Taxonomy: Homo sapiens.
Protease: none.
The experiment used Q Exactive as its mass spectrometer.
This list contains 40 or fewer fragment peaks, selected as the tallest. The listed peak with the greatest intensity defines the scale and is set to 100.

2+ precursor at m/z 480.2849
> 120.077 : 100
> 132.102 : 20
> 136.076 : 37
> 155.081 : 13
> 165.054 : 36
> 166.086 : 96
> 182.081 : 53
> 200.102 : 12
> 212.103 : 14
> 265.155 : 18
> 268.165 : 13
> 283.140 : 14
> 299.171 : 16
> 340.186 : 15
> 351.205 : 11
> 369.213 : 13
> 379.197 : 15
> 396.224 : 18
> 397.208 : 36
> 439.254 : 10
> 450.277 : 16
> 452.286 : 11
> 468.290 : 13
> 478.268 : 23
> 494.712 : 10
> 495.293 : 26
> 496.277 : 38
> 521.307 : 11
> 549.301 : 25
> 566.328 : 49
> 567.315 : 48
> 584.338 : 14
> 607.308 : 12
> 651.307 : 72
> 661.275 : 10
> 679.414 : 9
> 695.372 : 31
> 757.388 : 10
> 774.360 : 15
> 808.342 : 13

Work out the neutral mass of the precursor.
That works out to 958.555 Da: (m/z − 1.00728) × 2.

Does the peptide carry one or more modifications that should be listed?
None to report.

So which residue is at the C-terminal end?
Y = tyrosine.

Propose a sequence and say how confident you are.
1. NPAIVALVY, almost certain

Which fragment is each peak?
182.08: y1
212.10: b2
283.14: b3
396.22: b4
495.29: b5
566.33: b6
679.41: b7
379.20: b4-NH3
478.27: b5-NH3
549.30: b6-NH3
452.29: internal-PAIVA
136.08: imm. Y
Probably co-isolated: GPLEVAQVF, 2+, precursor 480.27. Ions: b2 155.08, y1 166.09, y2 265.16, b3 268.17, b4 397.21, b5 496.28, b6 567.32, b7 695.37